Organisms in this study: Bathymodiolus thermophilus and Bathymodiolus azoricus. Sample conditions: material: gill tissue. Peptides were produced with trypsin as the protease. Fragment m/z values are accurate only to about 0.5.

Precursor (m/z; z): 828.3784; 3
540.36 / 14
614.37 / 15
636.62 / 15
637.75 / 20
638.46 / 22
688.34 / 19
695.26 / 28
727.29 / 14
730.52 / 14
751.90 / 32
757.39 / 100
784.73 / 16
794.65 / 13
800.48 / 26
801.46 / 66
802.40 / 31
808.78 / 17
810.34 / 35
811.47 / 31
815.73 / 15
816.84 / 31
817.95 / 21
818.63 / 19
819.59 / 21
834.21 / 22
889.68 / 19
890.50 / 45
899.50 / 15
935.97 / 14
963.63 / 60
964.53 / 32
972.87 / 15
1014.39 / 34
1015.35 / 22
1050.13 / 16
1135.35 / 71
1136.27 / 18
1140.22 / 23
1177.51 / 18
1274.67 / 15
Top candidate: GNTGDIFIYNNPYN[+0.9840]GDIEYFR, 0.98
Precursor error: +2.3 ppm; Bonds covered: 10 of 20; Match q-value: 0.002; Order not shown by the fragments: G1-I6, I8-Y9, G15-D16, E18-R21
Ions assigned: y4 at 614.37, y5 +I at 727.29, y7 +GD at 899.50, y8 +N[+0.9840] at 1014.39, y9 +Y at 1177.51, y10 +P at 1274.67, y10++ at 637.75, y11++ +N at 695.26, y12++ +N at 751.90, y14++ +IY at 889.68, y15++ +F at 963.63, b7-NH3 at 688.34, b8-H2O at 800.48, y8 iso1 at 1015.35